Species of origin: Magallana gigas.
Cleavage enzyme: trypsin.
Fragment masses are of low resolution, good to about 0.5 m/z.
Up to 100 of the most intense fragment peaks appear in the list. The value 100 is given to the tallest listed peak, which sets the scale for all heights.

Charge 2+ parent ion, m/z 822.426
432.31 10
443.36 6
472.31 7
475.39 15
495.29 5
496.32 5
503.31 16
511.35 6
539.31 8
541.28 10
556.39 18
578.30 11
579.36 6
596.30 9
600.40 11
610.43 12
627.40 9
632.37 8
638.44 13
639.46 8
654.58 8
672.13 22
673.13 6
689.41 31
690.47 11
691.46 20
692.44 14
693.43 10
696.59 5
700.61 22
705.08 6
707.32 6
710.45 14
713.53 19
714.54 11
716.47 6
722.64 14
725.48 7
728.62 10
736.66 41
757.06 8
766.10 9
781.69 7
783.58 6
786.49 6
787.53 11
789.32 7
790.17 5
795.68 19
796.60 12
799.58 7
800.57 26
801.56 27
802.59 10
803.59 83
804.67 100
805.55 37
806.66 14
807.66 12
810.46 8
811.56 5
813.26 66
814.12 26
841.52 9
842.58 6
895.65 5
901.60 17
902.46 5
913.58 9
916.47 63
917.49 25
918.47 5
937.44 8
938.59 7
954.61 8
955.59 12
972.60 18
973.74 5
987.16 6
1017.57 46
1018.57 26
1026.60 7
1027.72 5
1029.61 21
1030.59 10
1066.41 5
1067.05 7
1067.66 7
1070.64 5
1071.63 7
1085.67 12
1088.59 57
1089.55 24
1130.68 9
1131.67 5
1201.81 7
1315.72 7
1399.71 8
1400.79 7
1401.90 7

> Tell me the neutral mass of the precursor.
Applying (m/z − 1.00728) × 2 yields 1642.837 Da.

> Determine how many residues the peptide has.
Length: 15 residues.

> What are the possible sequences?
LSQNLATLNGEAWAR (high)

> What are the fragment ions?
432.31 [y3], 443.36 [b4], 503.31 [y4], 539.31 [b5-NH3], 556.39 [b5], 610.43 [b6-NH3], 627.40 [b6], 632.37 [y5], 689.41 [y6], 690.47 [y6 M+1], 710.45 [b7-H2O], 722.64 [y13²⁺], 766.10 [y14²⁺], 786.49 [y7-NH3], 803.59 [y7], 813.26 [p-H2O²⁺], 841.52 [b8], 842.58 [b8 M+1], 916.47 [y8], 917.49 [y8 M+1], 955.59 [b9], 1017.57 [y9], 1018.57 [y9 M+1], 1070.64 [y10-H2O], 1071.63 [y10-NH3], 1088.59 [y10], 1089.55 [y10 M+1], 1201.81 [y11], 1315.72 [y12]

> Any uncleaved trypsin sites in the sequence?
Zero missed sites.